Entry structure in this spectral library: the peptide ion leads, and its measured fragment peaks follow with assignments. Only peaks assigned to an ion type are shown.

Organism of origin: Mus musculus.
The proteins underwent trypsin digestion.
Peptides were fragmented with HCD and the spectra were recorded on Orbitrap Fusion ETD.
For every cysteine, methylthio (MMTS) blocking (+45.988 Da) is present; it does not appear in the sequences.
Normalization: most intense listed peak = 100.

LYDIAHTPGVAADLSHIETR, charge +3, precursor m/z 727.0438
136.08(79%)[imm Y] 155.08(25%)[internal PG] 175.12(23%)[y_1] 201.12(39%)[internal LS] 209.10(23%)[internal AH] 229.12(23%)[internal DI]
231.10(23%)[internal ET] 239.11(43%)[internal HT] 249.16(62%)[a_2] 276.17(64%)[y_2] 277.15(24%)[b_2] 310.15(32%)[internal AHT]
392.18(72%)[b_3] 405.21(26%)[y_3] 511.25(23%)[internal PGVAAD] 518.30(49%)[y_4] 521.27(27%)[y_9^2+] 655.36(41%)[y_5]
683.36(68%)[y_13^2+] 733.89(23%)[y_14^2+] 742.39(100%)[y_6] 793.91(37%)[y_15-NH3^2+] 814.41(47%)[b_7] 855.47(58%)[y_7]
952.49(23%)[b_18^2+] 968.50(56%)[b_9] 970.50(59%)[y_8] 1041.53(49%)[y_9] 1067.54(20%)[b_10] 1112.58(49%)[y_10]
1324.66(21%)[b_13] 1365.72(89%)[y_13]
Certainty: 0.99